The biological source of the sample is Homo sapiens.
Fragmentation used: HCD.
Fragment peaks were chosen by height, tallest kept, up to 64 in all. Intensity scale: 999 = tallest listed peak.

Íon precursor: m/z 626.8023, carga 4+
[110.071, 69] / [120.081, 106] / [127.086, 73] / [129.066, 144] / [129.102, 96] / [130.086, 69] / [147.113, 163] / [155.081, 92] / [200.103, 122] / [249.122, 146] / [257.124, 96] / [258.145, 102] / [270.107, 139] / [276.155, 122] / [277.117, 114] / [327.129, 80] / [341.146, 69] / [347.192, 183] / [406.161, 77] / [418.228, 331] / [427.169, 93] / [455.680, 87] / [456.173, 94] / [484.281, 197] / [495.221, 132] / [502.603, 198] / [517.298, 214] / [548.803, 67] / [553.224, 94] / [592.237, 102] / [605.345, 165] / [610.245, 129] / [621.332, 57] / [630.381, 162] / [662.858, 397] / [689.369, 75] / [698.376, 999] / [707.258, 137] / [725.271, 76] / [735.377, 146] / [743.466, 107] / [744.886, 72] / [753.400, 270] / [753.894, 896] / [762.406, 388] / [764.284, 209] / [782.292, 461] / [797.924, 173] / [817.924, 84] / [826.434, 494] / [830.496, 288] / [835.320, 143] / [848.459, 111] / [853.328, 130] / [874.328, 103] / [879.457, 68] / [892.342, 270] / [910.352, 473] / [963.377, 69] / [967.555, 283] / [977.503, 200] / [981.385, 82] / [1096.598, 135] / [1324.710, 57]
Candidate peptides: {"PGDGPADDGAGAQADLEHSLLVAAEK": 0.45, "GPDGPADDGAGAQADLEHSLLVAAEK": 0.30}
Peak identities (best match): immonium H = 110.071 | a2 = 127.086 | internal GA = 129.066 | y1-H2O = 129.102 | y1-NH3 = 130.086 | y1 = 147.113 | b2 = 155.081 | internal AQ = 200.103 | internal GAQ = 257.124 | y2-H2O = 258.145 | b3 = 270.107 | y2 = 276.155 | b4 = 327.129 | internal DGPA = 341.146 | y3 = 347.192 | y4 = 418.228 | internal PADDG = 456.173 | y9²⁺ = 484.281 | b6 = 495.221 | y5 = 517.298 | y10²⁺ = 548.803 | b7-H2O = 592.237 | y11²⁺ = 605.345 | b7 = 610.245 | y6 = 630.381 | y12²⁺ = 662.858 | y13-H2O²⁺ = 689.369 | y13²⁺ = 698.376 | b8-H2O = 707.258 | b8 = 725.271 | y7 = 743.466 | y14-H2O²⁺ = 753.400 | y14-NH3²⁺ = 753.894 | y14²⁺ = 762.406 | b9-H2O = 764.284 | b9 = 782.292 | y15²⁺ = 797.924 | y16-NH3²⁺ = 817.924 | y16²⁺ = 826.434 | y8 = 830.496 | b10-H2O = 835.320 | b10 = 853.328 | b11-H2O = 892.342 | b11 = 910.352 | b12-H2O = 963.377 | y9 = 967.555 | b12 = 981.385 | y10 = 1096.598 | y12 = 1324.710